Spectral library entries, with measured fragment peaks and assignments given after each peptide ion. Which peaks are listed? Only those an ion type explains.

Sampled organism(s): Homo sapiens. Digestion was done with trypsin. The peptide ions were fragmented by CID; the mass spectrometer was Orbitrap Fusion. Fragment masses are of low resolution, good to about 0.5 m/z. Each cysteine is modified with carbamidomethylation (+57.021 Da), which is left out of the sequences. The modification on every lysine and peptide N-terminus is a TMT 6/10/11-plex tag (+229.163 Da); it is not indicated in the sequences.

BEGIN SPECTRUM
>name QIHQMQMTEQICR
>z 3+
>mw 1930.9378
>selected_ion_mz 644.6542
(938.23, 1497) [y7 iso1] (937.18, 3189) [y7] (867.25, 796) [b5] (807.31, 1619) [y6 iso1] (806.25, 3862) [y6]
(799.43, 720) [b11²⁺] (743.16, 2136) [b10²⁺] (736.30, 1090) [b4] (706.36, 813) [y5 iso1] (705.27, 2005) [y5]
(679.16, 1525) [b9²⁺] (638.82, 750) [p-H2O³⁺] (608.39, 5223) [b3] (580.38, 1047) [a3] (577.41, 949) [y4 iso1]
(576.28, 2090) [y4] (564.10, 2879) [b7²⁺] (524.27, 1554) [y8-H2O²⁺] (498.58, 9999) [b6²⁺] (471.43, 2311) [b2]
(448.31, 856) [y3] (434.46, 2953) [b5²⁺] (368.97, 7543) [b4²⁺] (358.25, 1116) [b1] (304.97, 1390) [b3²⁺]
END SPECTRUM
ID confidence: 0.99

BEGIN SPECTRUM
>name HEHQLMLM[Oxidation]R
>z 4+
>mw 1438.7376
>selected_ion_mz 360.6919
(567.27, 169) [y4 iso1] (566.22, 639) [y4] (503.48, 3098) [b6²⁺] (437.92, 9999) [b5²⁺] (436.27, 752) [y3 iso1]
(435.31, 3730) [y3] (381.38, 2031) [b4²⁺] (336.10, 828) [b6³⁺] (322.28, 1416) [y2] (317.36, 388) [b3²⁺]
(292.38, 1222) [b5³⁺] (218.34, 438) [y3²⁺]
END SPECTRUM
ID confidence: 0.98

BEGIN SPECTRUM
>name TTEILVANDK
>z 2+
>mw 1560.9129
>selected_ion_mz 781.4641
(1001.54, 3669) [y7] (888.34, 5658) [y6] (886.33, 5297) [b6] (787.37, 3903) [b5] (772.62, 5000) [p-H2O²⁺]
(676.39, 6960) [y4] (674.36, 6977) [b4] (605.27, 2921) [y3] (561.31, 5799) [b3] (376.34, 9999) [y1]
END SPECTRUM
ID confidence: 0.99